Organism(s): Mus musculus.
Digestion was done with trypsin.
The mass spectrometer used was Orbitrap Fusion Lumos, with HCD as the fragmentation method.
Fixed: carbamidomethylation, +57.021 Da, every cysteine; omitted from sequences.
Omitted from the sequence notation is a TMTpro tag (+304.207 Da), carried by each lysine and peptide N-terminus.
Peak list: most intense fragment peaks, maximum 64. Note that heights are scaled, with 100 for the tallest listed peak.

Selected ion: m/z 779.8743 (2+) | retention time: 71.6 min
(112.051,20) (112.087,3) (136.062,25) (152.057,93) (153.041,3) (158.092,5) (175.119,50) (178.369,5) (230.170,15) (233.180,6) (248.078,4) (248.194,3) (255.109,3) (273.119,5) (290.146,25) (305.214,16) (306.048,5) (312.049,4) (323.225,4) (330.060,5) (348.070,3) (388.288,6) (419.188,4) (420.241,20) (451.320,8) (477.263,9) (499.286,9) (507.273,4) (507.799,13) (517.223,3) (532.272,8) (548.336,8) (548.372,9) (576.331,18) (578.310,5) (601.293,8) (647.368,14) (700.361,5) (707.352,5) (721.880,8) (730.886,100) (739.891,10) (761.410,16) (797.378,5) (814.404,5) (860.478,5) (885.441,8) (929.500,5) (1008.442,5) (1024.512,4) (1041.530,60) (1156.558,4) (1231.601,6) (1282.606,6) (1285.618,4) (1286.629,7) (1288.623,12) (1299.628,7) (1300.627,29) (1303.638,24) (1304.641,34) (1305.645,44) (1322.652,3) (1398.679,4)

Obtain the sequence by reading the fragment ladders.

The precursor's neutral mass is 1557.734 Da, given m/z 779.8743 and charge 2+.

For the y series, read from the C-terminus and start from water plus a proton (19.018):
y1 175.119: +156.101 = R
y2 290.146: +115.027 = D
y3 419.188: +129.042 = E
y4 532.272: +113.084 = L/I
From the last y ion up to MH+: 1026.47 = residues left unassigned

Here is the b series, read from the N-terminus and starting from a proton (1.007):
b1 420.241: +419.234 = D with the terminal +304.21
b2 477.263: +57.022 = G
b3 576.331: +99.068 = V
b4 647.368: +71.037 = A
b5 761.410: +114.042 = N
b6 860.478: +99.068 = V

b 860.478 plus y 532.272 differs from the neutral mass plus two protons by 167.00 = S(+79.97)

Sequence matched: DGVANVS[+79.9663]IEDR (theoretical mass 1557.736 Da). Note that the steps do not separate L from I.

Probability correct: 0.99
Identified fragments:
175.119  y1 +R
290.146  y2 +D
419.188  y3 +E
532.272  y4 +I
420.241  b1 +D
477.263  b2 +G
576.331  b3 +V
647.368  b4 +A
761.410  b5 +N
860.478  b6 +V
158.092  y1-NH3
273.119  y2-NH3
601.293  y5-H3PO4
700.361  y6-H3PO4
814.404  y7-H3PO4
885.441  y8-H3PO4
1041.530  y10-H3PO4
929.500  b7-H3PO4
548.336  a3
730.886  precursor-H3PO4++
112.087  imm. R-NH3
305.214  intact tag